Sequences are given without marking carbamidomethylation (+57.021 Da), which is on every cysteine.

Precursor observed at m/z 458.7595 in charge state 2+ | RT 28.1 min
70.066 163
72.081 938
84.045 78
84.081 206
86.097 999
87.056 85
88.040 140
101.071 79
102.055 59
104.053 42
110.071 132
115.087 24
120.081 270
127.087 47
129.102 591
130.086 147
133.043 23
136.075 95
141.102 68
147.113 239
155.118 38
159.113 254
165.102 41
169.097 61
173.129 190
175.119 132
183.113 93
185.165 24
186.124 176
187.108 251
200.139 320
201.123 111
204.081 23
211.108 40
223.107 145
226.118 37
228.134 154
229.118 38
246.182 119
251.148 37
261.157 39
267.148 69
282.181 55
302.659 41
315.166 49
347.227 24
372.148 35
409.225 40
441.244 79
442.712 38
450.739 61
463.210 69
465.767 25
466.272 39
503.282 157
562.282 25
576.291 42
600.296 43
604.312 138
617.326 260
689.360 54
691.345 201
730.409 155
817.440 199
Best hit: VSLNGAEVK 0.99
Calculated monoisotopic mass: 915.5025 Da | Mass error: +2.1 ppm | Share of listed intensity explained: 69% | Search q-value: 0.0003 | Taxon: Nasonia vitripennis | Measured neutral mass: 915.504 Da | Stretches of unproven order: G5-E7
Peak annotations: 72.081 [imm(V)], 84.045 [imm(E-H2O)], 84.081 [imm(K-NH3)], 86.097 [imm(L/I)], 87.056 [imm(N)], 102.055 [imm(E)], 129.102 [y1-H2O], 130.086 [y1-NH3], 147.113 [y1], 159.113 [a2], 169.097 [b2-H2O], 173.129 [internal SL-CO], 183.113 [internal SL-H2O], 187.108 [b2], 200.139 [internal LN-CO], 201.123 [internal SL], 211.108 [internal EV-H2O], 228.134 [internal LN], 229.118 [internal EV], 246.182 [y2], 282.181 [b3-H2O], 315.166 [internal SLN], 372.148 [internal NGAE], 409.225 [y8^2], 503.282 [y5], 600.296 [y6-NH3], 617.326 [y6], 730.409 [y7], 817.440 [y8]

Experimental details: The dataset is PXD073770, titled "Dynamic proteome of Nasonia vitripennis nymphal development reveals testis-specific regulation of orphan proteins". Sample origin: Nasonia vitripennis. Protease for the digest: trypsin. Instrument | Q Exactive HF.